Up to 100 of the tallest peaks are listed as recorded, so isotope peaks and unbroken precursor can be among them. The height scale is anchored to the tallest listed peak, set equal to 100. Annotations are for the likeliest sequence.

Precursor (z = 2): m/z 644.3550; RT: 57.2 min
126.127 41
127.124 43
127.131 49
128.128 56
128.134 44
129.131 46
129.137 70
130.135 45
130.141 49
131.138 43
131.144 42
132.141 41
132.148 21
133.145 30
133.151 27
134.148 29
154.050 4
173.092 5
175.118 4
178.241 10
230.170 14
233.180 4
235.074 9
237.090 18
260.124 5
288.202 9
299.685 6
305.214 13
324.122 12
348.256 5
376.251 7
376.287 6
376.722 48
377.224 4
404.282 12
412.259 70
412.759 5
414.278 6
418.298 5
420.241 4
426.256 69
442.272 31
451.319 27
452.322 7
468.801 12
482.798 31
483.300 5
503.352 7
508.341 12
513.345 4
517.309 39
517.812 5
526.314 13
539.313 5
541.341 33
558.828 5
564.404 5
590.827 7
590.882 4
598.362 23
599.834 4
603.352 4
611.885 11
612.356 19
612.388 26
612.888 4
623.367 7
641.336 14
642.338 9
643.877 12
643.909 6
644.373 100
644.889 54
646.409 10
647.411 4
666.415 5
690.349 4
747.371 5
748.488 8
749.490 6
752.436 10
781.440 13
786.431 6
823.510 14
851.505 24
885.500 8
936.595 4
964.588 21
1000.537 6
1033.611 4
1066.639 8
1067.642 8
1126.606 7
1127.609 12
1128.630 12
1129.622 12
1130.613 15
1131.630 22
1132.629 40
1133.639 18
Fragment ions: y2 +M(+15.99)A 237.090, y3 +S 324.122, y7 690.349, y8 +G 747.371, b1 +(+304.21)-H 442.272, b2 +V 541.341, b3 +G 598.362, b5 +PG 752.436, b5 2+ 376.722, b6 +V 851.505, b6 2+ 426.256, b7 +L 964.588, b7 2+ 482.798, b8 2+ +S 526.314, b9 2+ +M(+15.99) 599.834, y2-CH4SO 173.092, y3-CH4SO 260.124, b8-H2O 1033.611, b8-H2O 2+ 517.309, b9-H2O 2+ 590.827, a1 414.278, a2 513.345, a6 823.510, a7 936.595, parent-CH4SO 2+ 612.356, intact tag 305.214, tag reporter 126.127, tag reporter 127.124, tag reporter 127.131, tag reporter 128.128, tag reporter 128.134, tag reporter 129.131, tag reporter 129.137, tag reporter 130.135, tag reporter 130.141, tag reporter 131.138, tag reporter 131.144, tag reporter 132.141, tag reporter 132.148, tag reporter 133.145, tag reporter 133.151, tag reporter 134.148, b5 2+ iso1 377.224, b7 2+ iso1 483.300, b8-H2O 2+ iso1 517.812
Call: (+304.21)-HVGPGVLSM(+15.99)A
Est. probability: 99%
Other contenders: none
Modified residues: a TMTpro tag on the N-terminus and oxidation on M9; Mass error: -1.8 ppm; Intensity explained: 61%; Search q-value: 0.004; Species: Homo sapiens; Neutral mass: 1286.695 Da; Order taken from the database: P4-G5

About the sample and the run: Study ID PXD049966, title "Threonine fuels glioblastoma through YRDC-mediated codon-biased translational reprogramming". Origin (species): Homo sapiens. Sample conditions: strain: GSC456; material: glioblastoma stem cells; health: glioblastoma; fraction: 04. Protein cleavage by trypsin. Setup: Orbitrap Fusion Lumos, HCD.